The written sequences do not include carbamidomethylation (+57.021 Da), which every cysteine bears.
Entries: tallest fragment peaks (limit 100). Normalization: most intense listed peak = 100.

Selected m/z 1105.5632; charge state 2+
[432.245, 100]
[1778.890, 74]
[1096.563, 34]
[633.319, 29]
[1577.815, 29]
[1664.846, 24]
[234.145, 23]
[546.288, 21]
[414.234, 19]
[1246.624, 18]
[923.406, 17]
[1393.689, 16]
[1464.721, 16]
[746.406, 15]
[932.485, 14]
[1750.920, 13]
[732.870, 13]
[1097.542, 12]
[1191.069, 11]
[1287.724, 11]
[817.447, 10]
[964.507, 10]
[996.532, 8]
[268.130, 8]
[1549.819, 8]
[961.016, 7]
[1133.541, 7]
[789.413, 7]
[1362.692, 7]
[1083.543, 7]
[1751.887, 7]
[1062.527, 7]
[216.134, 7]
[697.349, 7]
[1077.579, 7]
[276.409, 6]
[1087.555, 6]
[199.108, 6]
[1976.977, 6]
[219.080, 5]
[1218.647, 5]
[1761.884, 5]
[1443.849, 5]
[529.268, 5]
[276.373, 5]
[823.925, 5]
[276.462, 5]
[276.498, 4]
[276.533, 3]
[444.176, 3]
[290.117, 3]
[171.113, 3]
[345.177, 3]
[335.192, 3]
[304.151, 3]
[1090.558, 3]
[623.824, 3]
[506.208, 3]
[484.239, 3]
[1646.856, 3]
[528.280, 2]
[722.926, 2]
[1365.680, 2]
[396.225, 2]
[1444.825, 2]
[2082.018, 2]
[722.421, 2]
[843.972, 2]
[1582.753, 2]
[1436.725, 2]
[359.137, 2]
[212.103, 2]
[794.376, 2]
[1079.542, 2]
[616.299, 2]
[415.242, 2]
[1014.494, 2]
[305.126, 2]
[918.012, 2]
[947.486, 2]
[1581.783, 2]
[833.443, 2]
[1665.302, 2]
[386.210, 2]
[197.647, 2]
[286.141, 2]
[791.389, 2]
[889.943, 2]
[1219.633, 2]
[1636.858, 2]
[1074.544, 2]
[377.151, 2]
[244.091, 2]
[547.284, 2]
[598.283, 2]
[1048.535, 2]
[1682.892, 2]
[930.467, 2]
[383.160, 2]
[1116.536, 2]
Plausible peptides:
- SMASFNERPIIFALSNPTSK - high, 99%
Modified residues: none
Calculated mass: 2209.1201 Da
Precursor mass error: -3.7 ppm
Share of listed intensity explained: 77%
Bond coverage: 15 of 19
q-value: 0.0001
Protein's organism: Psylliodes chrysocephalus
Fragment annotation: {"int. PT-CO": 171.113, "int. PT": 199.108, "int. NP": 212.103, "y2-H2O+": 216.134, "b2+": 219.080, "y2+": 234.145, "int. NE": 244.091, "int. PTS-H2O": 268.130, "int. PTS": 286.141, "b3+": 290.117, "y3+": 335.192, "b4-H2O+": 359.137, "b4+": 377.151, "y4-H2O+": 414.234, "y4+": 432.245, "b5-H2O+": 506.208, "y5-H2O+": 528.280, "y5-NH3+": 529.268, "y5+": 546.288, "y6-NH3+": 616.299, "b11++": 623.824, "y6+": 633.319, "b12++": 697.349, "y13++": 722.421, "y13++ isotope": 722.926, "b13++": 732.870, "y7+": 746.406, "b14++": 789.413, "y8+": 817.447, "b15-H2O++": 823.925, "y15++": 843.972, "b16++": 889.943, "b8+": 923.406, "y9-NH3+": 947.486, "y17++": 961.016, "y9+": 964.507, "y18++": 996.532, "precursor-H2O++": 1096.563, "b10+": 1133.541, "b11+": 1246.624, "y12+": 1287.724, "b12+": 1393.689, "y13+": 1443.849, "b13+": 1464.721, "a14+": 1549.819, "b14+": 1577.815, "a15+": 1636.858, "b15-H2O+": 1646.856, "b15+": 1664.846, "b16-NH3+": 1761.884, "b16+": 1778.890, "b18+": 1976.977}

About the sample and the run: The sample was obtained from Psylliodes chrysocephalus. Experimental condition: material: whole body, adult females (pool of 4). Proteins were cut into peptides with trypsin. Fragmentation was carried out by HCD, with Q Exactive as the instrument.